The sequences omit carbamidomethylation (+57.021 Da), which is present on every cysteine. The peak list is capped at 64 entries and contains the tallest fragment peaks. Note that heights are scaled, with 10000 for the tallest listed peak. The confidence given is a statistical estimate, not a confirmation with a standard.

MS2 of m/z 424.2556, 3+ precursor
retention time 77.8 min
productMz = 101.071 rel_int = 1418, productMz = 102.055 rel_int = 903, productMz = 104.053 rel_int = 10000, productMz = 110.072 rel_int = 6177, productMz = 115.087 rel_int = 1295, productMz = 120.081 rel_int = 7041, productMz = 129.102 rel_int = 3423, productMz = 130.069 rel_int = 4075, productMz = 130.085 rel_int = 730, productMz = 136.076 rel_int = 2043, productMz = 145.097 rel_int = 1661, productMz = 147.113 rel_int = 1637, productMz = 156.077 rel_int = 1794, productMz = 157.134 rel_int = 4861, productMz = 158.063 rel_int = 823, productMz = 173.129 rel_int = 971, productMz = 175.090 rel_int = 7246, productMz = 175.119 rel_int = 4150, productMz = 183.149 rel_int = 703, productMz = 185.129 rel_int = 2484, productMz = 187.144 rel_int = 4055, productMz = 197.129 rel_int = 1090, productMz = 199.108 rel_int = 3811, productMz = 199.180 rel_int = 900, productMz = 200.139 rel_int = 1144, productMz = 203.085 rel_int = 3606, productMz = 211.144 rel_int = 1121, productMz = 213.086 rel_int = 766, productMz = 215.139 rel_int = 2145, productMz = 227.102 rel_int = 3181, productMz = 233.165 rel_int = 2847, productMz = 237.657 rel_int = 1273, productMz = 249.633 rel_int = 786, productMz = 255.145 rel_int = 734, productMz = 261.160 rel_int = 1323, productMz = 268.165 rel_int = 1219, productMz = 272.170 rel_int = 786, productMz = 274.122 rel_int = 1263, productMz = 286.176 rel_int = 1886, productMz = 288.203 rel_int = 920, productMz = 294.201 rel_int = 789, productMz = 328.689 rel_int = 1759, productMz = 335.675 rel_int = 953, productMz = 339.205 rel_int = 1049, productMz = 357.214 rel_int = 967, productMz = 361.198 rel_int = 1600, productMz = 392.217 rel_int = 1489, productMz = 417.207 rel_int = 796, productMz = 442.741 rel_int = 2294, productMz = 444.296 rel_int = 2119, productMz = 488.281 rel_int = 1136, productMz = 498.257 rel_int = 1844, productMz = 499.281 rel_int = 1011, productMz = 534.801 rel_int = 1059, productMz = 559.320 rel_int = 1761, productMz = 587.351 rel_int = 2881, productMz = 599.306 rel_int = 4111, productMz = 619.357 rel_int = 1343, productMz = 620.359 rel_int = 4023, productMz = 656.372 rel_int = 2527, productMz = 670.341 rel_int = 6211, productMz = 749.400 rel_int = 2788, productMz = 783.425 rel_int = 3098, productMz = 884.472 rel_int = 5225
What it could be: {"LKYPLPDGVLR": "confident"}
Chemical formula: C60H99N15O15
Explained intensity: 10%
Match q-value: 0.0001
Precursor neutral mass: 1269.745 Da
Order not shown by the fragments: L1-L5, G8-V9
Interpreted peaks: 136.08 = immonium Y | 175.12 = y1 | 288.20 = y2 | 328.69 = y6(2+) | 444.30 = y4 | 559.32 = y5 | 656.37 = y6

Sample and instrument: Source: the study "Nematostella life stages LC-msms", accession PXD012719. Biological source: Nematostella vectensis. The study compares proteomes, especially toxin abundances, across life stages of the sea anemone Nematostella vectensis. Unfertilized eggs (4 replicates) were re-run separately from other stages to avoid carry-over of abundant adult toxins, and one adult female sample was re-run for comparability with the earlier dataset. Proteolysis: trypsin. The fragmentation method was HCD, and the measurements were made on Q Exactive.